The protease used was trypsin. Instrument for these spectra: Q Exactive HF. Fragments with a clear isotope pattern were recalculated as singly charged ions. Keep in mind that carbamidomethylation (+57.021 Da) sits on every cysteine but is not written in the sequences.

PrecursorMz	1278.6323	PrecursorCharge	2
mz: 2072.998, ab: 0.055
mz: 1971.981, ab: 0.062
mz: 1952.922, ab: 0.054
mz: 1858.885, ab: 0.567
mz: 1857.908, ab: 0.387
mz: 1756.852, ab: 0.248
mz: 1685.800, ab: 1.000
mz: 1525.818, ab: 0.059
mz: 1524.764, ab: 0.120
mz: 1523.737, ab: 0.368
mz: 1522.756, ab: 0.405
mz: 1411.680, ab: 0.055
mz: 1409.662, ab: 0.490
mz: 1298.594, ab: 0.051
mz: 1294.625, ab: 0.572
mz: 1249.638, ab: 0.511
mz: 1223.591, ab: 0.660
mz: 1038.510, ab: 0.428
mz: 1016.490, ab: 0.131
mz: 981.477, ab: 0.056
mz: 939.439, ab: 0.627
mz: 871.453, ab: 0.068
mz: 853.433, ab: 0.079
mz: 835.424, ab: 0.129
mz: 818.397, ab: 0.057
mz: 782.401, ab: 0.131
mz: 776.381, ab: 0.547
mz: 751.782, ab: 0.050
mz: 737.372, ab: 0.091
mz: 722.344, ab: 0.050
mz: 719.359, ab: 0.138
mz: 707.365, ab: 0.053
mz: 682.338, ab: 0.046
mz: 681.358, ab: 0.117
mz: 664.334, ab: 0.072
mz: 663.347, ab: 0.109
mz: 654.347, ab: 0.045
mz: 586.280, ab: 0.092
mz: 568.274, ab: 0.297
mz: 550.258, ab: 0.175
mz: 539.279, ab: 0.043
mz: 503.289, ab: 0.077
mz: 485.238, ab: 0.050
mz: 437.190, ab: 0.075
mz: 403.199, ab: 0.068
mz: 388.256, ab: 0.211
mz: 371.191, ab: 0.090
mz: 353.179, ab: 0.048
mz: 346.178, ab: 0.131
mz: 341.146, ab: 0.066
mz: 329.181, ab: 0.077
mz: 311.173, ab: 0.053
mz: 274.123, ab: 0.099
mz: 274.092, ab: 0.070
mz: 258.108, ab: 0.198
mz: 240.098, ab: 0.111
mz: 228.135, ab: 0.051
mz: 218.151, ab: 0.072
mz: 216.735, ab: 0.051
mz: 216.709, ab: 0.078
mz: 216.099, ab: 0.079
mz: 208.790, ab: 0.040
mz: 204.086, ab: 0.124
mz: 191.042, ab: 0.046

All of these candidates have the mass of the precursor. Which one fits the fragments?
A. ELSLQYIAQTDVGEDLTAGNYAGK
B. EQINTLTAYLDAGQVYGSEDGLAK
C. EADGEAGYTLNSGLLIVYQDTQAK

B (EQINTLTAYLDAGQVYGSEDGLAK). Matched b and y fragment ions: 2 for A, 19 for B and 1 for C.

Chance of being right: 0.99
Assignments: 218.151 y2; 388.256 y4; 503.289 y5; 719.359 y7; 776.381 y8; 939.439 y9; 1038.510 y10; 1223.591 y12; 1294.625 y13; 1409.662 y14; 1522.756 y15; 1685.800 y16; 1756.852 y17; 1857.908 y18; 258.108 b2; 371.191 b3; 485.238 b4; 586.280 b5; 871.453 b8; 240.098 b2-H2O; 353.179 b3-H2O; 568.274 b5-H2O; 681.358 b6-H2O; 682.338 b6-NH3; 782.401 b7-H2O; 853.433 b8-H2O; 1016.490 b9-H2O; 216.099 internal-NT; 228.135 internal-IN; 311.173 internal-INT-H2O; 329.181 internal-INT